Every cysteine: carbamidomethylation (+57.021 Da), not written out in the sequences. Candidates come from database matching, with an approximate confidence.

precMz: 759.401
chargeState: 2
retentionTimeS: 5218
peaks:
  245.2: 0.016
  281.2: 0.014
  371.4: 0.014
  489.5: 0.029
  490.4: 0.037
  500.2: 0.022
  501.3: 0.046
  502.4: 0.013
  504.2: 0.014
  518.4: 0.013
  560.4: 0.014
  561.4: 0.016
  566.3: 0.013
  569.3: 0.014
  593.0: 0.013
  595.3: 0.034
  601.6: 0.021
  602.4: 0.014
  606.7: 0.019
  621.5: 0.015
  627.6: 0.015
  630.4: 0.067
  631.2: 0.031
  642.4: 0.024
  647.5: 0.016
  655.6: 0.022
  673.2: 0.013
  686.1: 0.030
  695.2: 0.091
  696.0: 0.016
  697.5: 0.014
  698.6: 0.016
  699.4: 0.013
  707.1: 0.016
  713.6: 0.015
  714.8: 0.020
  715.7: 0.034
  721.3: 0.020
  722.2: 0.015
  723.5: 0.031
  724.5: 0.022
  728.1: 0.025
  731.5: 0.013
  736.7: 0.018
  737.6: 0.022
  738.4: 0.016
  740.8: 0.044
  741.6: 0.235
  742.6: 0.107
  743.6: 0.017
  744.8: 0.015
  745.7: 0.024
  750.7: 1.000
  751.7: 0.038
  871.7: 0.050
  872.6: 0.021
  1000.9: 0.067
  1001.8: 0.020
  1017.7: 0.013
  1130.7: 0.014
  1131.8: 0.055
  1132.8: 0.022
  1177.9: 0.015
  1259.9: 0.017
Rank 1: EEKMELQEIQLK (tentative, 50%) / EEKMEIQEIQLK (tentative, 50%)
The I/L forms fit the peaks equally well.
Precursor neutral mass: 1516.787 Da
Annotated peaks under the best match:
| m/z | ion |
|---|---|
| 750.7 | prec-H2O(2+) |
| 741.6 | y6-NH3 |
| 695.2 | y11(2+) |
| 1000.9 | y8 |
| 1131.8 | y9 |
| 871.7 | y7 |
| 490.4 | a4 |
| 500.2 | b4-H2O |
| 1132.8 | y9 iso1 |
| 872.6 | y7 iso1 |
| 1001.8 | y8 iso1 |

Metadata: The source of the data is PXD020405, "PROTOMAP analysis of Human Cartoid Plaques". This one is from Homo sapiens. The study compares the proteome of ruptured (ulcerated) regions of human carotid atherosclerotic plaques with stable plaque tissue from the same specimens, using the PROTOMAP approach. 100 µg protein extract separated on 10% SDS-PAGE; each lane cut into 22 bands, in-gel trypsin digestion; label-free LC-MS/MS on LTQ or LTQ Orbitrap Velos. Sample conditions: material: carotid atherosclerotic plaque tissue; clinical group: carotid atherosclerosis; method: SDS-PAGE in-gel tryptic digest, label-free LC-MS/MS; fraction: gel band 15. Protein digestion was performed with trypsin. Spectra were acquired by CID fragmentation. The fragment scans are low resolution (about ±0.5 m/z).